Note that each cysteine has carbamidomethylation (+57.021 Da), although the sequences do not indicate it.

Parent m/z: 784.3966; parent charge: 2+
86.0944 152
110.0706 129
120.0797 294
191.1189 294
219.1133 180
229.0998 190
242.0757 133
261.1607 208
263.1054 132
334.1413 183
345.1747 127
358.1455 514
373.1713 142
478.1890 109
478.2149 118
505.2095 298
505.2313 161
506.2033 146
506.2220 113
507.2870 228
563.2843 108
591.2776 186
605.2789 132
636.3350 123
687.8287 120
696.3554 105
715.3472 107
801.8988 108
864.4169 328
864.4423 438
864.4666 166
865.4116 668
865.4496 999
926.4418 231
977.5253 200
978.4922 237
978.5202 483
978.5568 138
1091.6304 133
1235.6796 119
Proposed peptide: AFDSGIIPMEFVNK (confident, 99%)
PTMs: none | Elemental formula: C72H110N16O21S | Theoretical neutral mass: 1566.7752 Da | Explained intensity: 39% | Cleavages seen: 8 of 13 | From protein: ATP-citrate synthase (ACLY, P53396) | Position in protein: 949-962 | Stretches of unproven order: A1-F2, S4-G5, P8-M9, F11-V12, N13-K14
Fragment ions:
86.0944 152 imm L/I
110.0706 129 ?
120.0797 294 imm F
191.1189 294 a2
219.1133 180 b2
229.0998 190 ?
242.0757 133 ?
261.1607 208 y2
263.1054 132 ?
334.1413 183 b3
345.1747 127 ?
358.1455 514 PME internal
373.1713 142 DSGI internal
478.1890 109 b5
478.2149 118 ?
505.2095 298 PMEF internal
505.2313 161 ?
506.2033 146 ?
506.2220 113 ?
507.2870 228 y4
563.2843 108 a6
591.2776 186 b6
605.2789 132 ?
636.3350 123 y5
687.8287 120 ?
696.3554 105 ?
715.3472 107 ?
801.8988 108 ?
864.4169 328 y7
864.4423 438 ?
864.4666 166 ?
865.4116 668 ?
865.4496 999 ?
926.4418 231 ?
977.5253 200 y8
978.4922 237 ?
978.5202 483 ?
978.5568 138 ?
1091.6304 133 ?
1235.6796 119 ?

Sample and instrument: The sample originates from Homo sapiens. Proteins were cut into peptides with trypsin. The data come from TripleTOF 5600.